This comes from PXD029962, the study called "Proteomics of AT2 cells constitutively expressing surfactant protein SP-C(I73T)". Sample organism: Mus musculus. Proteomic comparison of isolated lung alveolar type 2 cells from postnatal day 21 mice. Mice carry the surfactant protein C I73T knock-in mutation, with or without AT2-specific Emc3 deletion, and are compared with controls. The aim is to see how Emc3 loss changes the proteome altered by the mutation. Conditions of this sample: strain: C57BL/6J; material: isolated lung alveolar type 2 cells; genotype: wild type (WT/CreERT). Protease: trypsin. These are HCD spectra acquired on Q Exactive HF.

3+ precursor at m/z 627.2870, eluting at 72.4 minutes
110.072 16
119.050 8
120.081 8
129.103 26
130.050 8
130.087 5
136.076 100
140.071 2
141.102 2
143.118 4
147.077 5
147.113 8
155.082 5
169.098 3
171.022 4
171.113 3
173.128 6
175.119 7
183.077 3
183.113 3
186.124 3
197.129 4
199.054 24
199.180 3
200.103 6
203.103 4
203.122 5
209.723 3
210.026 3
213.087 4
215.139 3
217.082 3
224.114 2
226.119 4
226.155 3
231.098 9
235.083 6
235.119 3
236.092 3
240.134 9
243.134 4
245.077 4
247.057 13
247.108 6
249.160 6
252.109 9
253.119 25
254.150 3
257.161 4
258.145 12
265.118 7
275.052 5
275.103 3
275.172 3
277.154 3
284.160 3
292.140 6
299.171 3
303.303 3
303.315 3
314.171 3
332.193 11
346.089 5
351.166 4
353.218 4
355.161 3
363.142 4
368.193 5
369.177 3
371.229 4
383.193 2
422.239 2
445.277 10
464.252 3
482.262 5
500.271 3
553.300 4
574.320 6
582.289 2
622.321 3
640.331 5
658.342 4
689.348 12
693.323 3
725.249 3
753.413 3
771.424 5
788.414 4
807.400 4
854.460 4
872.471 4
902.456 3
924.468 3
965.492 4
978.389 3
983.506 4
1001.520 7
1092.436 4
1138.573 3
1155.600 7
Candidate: C(+39.99)MAQNHPGVNVDELGQK (confidence 0.75)
Observed mass: 1878.839 Da
Interpreted peaks: 110.07 (immonium H); 129.10 (y1-H2O); 130.09 (y1-NH3); 147.11 (y1); 247.06 (a2); 254.15 (int. PGV); 257.16 (y2-H2O); 258.15 (y2-NH3); 275.05 (b2); 275.17 (y2); 292.14 (int. HPG); 299.17 (int. LGQ); 332.19 (y3); 346.09 (b3); 368.19 (int. PGVN); 445.28 (y4); 574.32 (y5); 582.29 (int. PGVNVD); 689.35 (y6); 725.25 (b6); 788.41 (y7); 902.46 (y8); 978.39 (b9); 1001.52 (y9); 1092.44 (b10); 1138.57 (y11-NH3); 1155.60 (y11)